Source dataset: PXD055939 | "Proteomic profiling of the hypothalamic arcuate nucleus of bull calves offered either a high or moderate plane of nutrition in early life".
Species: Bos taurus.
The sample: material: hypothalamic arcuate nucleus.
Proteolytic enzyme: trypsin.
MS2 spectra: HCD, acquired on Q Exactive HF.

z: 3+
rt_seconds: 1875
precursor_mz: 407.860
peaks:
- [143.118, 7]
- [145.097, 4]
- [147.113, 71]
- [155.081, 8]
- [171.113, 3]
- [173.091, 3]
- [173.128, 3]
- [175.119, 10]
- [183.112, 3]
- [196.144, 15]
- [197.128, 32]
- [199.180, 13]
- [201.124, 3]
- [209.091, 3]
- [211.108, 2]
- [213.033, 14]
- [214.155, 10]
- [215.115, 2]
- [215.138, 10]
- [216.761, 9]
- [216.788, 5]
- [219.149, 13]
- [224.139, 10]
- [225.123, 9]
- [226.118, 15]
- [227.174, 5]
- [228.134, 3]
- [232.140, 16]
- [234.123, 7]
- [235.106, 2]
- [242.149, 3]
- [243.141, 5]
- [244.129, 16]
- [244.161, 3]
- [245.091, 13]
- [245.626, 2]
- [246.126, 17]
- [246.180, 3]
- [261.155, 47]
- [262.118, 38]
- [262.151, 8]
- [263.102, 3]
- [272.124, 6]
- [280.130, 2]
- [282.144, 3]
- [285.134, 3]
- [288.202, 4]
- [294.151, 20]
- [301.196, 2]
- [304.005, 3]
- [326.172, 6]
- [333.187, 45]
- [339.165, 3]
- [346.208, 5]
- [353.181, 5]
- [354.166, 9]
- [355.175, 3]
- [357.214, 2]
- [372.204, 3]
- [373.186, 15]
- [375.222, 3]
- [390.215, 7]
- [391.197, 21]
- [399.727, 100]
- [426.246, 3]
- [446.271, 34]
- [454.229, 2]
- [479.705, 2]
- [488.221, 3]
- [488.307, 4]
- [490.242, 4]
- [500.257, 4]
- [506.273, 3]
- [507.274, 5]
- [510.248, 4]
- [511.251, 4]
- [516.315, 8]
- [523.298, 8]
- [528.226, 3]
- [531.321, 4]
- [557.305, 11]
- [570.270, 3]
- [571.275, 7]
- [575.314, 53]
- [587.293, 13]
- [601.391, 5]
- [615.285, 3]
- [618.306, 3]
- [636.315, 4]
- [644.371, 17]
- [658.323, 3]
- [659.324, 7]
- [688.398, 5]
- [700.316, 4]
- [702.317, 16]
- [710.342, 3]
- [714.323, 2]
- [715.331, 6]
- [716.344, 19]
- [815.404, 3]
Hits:
  FVC(cam)ISDTHSR, probable
PTMs: carbamidomethylation on C3
Calculated mass: 1220.5608 Da
Cleavages seen: 7 of 9
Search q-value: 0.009
Taxon: Bos taurus
Measured neutral mass: 1220.558 Da
Order not fixed by the main ion series: F1-V2, T7-H8
What each peak is:
702.317  y6
219.149  a2
175.119  y1
262.151  y2
500.257  y4
615.285  y5
488.221  y8++
815.404  y7
479.705  y8-NH3++